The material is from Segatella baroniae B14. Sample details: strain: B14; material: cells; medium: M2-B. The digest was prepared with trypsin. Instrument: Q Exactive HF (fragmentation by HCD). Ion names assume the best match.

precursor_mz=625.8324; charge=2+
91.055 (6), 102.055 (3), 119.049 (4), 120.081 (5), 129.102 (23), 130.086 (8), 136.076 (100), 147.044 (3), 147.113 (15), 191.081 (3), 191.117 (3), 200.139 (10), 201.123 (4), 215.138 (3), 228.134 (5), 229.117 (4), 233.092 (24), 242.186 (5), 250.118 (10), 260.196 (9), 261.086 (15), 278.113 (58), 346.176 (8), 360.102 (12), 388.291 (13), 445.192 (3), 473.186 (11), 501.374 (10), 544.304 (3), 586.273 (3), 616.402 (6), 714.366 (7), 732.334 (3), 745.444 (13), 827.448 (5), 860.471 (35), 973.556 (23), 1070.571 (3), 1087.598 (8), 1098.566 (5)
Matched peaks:
m/z 147.113: y1 +K
m/z 260.196: y2 +L
m/z 388.291: y3 +K
m/z 501.374: y4 +I
m/z 616.402: y5 +D
m/z 745.444: y6 +E
m/z 860.471: y7 +D
m/z 973.556: y8 +I
m/z 1087.598: y9 +N
m/z 544.304: y9 2+
m/z 278.113: b2 +YN
m/z 129.102: y1-H2O
m/z 130.086: y1-NH3
m/z 242.186: y2-H2O
m/z 1070.571: y9-NH3
m/z 261.086: b2-NH3
m/z 250.118: a2
m/z 200.139: internal NI-CO
m/z 201.123: internal ID-CO
m/z 228.134: internal NI
m/z 229.117: internal ID
m/z 360.102: internal DED
m/z 473.186: internal IDED
m/z 102.055: Imm-E
m/z 136.076: Imm-Y
Proposed peptide: YNIDEDIKLK
Estimated probability: 0.99
Mods: none; Theoretical neutral mass: 1249.6554 Da; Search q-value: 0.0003; From protein: Outer membrane protein beta-barrel domain-containing protein (PBR_0125, D8DXU0); Position in protein: 137-146; Protein's organism: Segatella baroniae; Residues the ladder does not order: none